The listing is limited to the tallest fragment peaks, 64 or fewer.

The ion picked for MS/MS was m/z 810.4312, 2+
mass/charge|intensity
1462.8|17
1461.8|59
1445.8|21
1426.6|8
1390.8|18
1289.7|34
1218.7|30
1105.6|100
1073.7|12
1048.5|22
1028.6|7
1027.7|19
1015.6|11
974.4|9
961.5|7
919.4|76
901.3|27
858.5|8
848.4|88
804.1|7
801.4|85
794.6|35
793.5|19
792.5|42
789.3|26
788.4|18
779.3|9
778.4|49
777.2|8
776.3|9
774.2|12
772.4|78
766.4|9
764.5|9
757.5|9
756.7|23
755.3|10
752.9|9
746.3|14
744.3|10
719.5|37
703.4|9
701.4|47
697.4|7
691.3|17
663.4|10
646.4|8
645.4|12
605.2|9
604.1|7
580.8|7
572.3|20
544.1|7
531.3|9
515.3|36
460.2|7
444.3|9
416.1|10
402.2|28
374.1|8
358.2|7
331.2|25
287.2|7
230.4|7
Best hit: (tmt)-TALGFEAPGSGVER
Chance of being right: 99%
Chemical formula: C68[13C]4H115N18[15N]O23
Calculated mass: 1618.8518 Da
Precursor mass error: -2.4 ppm
Bonds covered: 11 of 13
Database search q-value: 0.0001
Source protein: m7GpppX diphosphatase (Dcps, Q8K4F7)
Position in protein: 280-293
Termini: one end was not made by the enzyme
Residues whose order the peaks leave open: G11-E13
Fragment assignments: 287.2 [y2-NH3], 331.2 [b1], 374.1 [a2], 402.2 [b2], 460.2 [y4], 515.3 [b3], 572.3 [b4], 604.1 [y6], 645.4 [y13^2+], 701.4 [y7], 719.5 [b5], 755.3 [y8-NH3], 772.4 [y8], 801.4 [prec-H2O^2+], 848.4 [b6], 901.3 [y9], 919.4 [b7], 1048.5 [y10], 1073.7 [b9], 1105.6 [y11], 1218.7 [y12], 1289.7 [y13], 1445.8 [b13]

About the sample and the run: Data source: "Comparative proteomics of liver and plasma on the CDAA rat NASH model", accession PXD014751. The specimen is from Rattus norvegicus. Recorded for this sample: strain: Han Wistar (RjHan:WI); time: 12 weeks on diet; diet: CDAA and CSAA animals mixed in one TMT plex. The proteins had been digested by trypsin. Mass spectrometer Orbitrap Fusion Lumos, fragmentation CID. MS2 resolution: low (0.5 m/z tolerance).